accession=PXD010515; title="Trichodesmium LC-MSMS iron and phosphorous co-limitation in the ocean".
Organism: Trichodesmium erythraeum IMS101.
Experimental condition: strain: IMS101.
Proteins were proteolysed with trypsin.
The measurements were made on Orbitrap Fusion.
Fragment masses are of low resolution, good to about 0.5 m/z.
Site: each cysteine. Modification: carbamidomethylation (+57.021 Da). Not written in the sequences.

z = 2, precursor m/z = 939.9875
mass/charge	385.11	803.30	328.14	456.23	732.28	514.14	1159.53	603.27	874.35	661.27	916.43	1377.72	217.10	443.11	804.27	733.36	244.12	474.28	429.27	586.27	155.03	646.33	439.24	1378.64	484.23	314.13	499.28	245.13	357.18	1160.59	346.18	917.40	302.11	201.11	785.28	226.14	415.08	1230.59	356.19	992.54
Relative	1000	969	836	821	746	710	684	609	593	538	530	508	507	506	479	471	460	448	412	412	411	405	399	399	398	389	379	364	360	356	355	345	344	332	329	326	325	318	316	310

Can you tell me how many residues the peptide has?
Residues: 18.

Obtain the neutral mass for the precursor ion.
From (m/z − 1.00728) × 2 we get 1877.960 Da.

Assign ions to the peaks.
244.12 y2; 357.18 y3; 499.28 y5; 646.33 y6; 1159.53 y11; 1230.59 y12; 1377.72 y13; 155.03 b2; 302.11 b3; 226.14 y2-18; 385.11 b4-18; 484.23 b5-18; 1160.59 y11 isotope; 1378.64 y13 isotope

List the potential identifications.
* GPFTVFAPTDEAFAALPK (secure)

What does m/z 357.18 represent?
That's y3 at m/z 357.18, in other words the last 3 residues (LPK), charge 1+.

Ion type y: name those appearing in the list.
y2, y3, y5, y6, y11, y12 and y13.